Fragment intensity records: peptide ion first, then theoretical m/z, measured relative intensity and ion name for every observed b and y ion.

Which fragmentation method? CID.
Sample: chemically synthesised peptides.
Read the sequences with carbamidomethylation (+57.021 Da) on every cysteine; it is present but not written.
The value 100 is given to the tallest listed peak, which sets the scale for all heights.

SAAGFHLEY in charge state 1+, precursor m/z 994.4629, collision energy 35
```text
561.267 19 (y4)
571.262 30 (b6)
684.346 66 (b7)
708.335 3 (y5)
765.357 9 (y6)
813.389 100 (b8)
836.394 16 (y7)
```

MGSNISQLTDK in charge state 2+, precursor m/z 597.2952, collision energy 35
```text
189.069 2 (b2)
262.140 10 (y2)
276.101 3 (b3)
346.185 2 (y6++)
363.187 19 (y3)
390.144 7 (b4)
459.748 1 (y8++)
476.271 18 (y4)
503.228 30 (b5)
531.775 4 (y10++)
590.260 3 (b6)
604.330 7 (y5)
691.362 100 (y6)
718.319 4 (b7)
804.446 20 (y7)
831.403 9 (b8)
918.489 10 (y8)
932.451 10 (b9)
1005.521 10 (y9)
1047.478 8 (b10)
1062.543 13 (y10)
```

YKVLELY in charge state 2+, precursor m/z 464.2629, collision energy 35
```text
182.081 63 (y1)
292.166 27 (b2)
295.165 29 (y2)
373.726 10 (b6++)
391.234 5 (b3)
424.208 20 (y3)
504.318 38 (b4)
537.292 4 (y4)
633.361 30 (b5)
636.360 27 (y5)
746.445 100 (b6)
764.455 3 (y6)
```

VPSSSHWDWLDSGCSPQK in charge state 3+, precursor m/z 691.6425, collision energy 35
```text
197.128 1 (b2)
275.171 1 (y2)
284.160 3 (b3)
298.145 4 (b6++)
310.147 3 (y5++)
338.658 1 (y6++)
371.193 4 (b4)
372.224 9 (y3)
382.174 9 (y7++)
391.185 10 (b7++)
439.687 9 (y8++)
448.698 7 (b8++)
458.225 10 (b5)
459.256 15 (y4)
496.229 12 (y9++)
541.738 30 (b9++)
589.269 24 (y10++)
595.283 10 (b6)
598.280 81 (b10++)
619.287 22 (y5)
646.782 22 (y11++)
655.794 94 (b11++)
676.308 70 (y6)
699.310 6 (b12++)
727.820 13 (b13++)
739.822 6 (y12++)
763.340 57 (y7)
781.363 15 (b7)
807.836 16 (b14++)
808.352 16 (y13++)
851.868 27 (y14++)
878.367 100 (y8)
895.384 9 (y15++)
896.390 16 (b8)
899.878 13 (b16++)
938.900 48 (y16++)
963.907 33 (b17++)
987.426 40 (y17++)
991.451 13 (y9)
1082.469 15 (b9)
1177.531 7 (y10)
1195.553 10 (b10)
1292.558 1 (y11)
1310.580 3 (b11)
```